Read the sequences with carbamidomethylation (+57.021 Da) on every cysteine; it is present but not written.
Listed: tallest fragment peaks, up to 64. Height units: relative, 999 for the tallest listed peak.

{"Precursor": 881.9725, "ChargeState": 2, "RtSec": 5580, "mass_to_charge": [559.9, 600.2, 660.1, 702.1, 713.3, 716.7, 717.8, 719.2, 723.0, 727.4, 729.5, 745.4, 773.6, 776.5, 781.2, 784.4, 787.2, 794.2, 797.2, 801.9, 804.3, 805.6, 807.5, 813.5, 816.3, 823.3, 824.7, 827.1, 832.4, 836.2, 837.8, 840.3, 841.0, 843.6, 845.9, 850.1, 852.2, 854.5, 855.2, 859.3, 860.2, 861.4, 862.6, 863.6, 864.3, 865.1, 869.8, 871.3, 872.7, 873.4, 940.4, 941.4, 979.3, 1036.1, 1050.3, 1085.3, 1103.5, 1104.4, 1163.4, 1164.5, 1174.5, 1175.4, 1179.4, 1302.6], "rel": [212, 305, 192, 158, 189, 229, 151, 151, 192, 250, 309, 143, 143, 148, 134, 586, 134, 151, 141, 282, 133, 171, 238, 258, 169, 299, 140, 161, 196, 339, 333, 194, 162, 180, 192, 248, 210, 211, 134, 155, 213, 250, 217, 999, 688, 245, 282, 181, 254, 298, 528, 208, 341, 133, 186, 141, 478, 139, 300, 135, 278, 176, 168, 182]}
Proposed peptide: AEFLQAYGVAIADGPLK, medium, 75%
Precursor neutral mass: 1761.930 Da
Fragment ions: y6 600.2, y7 +I 713.3, y8 +A 784.4, y10 +GV 940.4, y11 +Y 1103.5, y12 +A 1174.5, y13 +Q 1302.6, b6 660.1, b7 +Y 823.3, b9 +GV 979.3, b11 +AI 1163.4, y10 iso1 941.4, y11 iso1 1104.4, b11 iso1 1164.5, y12 iso1 1175.4

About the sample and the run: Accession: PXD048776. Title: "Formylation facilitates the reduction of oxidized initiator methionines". Taxon: Escherichia coli. The protease here was trypsin. MS/MS fragmentation: CID. Fragment masses are of low resolution, good to about 0.5 m/z.